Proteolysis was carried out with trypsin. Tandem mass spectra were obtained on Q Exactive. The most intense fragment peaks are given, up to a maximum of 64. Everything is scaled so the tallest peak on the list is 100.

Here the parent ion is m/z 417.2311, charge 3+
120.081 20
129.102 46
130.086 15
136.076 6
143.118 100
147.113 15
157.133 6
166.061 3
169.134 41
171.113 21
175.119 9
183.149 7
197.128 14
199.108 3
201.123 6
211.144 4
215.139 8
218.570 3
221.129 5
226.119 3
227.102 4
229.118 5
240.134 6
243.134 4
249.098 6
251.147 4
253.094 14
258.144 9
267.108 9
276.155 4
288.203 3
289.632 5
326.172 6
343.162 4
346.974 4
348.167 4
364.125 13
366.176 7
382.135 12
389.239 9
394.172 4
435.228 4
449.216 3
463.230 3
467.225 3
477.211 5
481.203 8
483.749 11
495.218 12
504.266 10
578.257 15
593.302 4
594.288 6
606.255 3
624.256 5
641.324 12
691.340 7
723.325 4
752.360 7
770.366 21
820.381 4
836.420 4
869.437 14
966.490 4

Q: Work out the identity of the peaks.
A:
147.11: y1
276.16: y2
389.24: y3
504.27: y4
641.32: y5
770.37: y6
869.44: y7
435.23: y7^2
966.49: y8
483.75: y8^2
171.11: b2
129.10: y1-18
130.09: y1-17
258.14: y2-18
752.36: y6-18
143.12: a2
169.13: internal PV-28
183.15: internal LP-28
197.13: internal PV
201.12: internal VE-28
211.14: internal LP
215.14: internal LE-28
229.12: internal VE
243.13: internal LE
249.10: internal EH-18
253.09: internal HD
267.11: internal EH
326.17: internal PVE
348.17: internal VEH-18
364.13: internal EHD-18
366.18: internal VEH
382.14: internal EHD
463.23: internal PVEH
481.20: internal VEHD
495.22: internal EHDL
578.26: internal PVEHD
691.34: internal PVEHDL

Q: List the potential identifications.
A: GILPVEHDLEK (0.99)

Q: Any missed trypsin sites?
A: Count: 0.

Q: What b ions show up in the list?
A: b2.

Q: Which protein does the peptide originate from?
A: Oxidoreductase-like protein (AA0117_g11615, A0A177DZ95, Alternaria alternata), residues 289 to 299.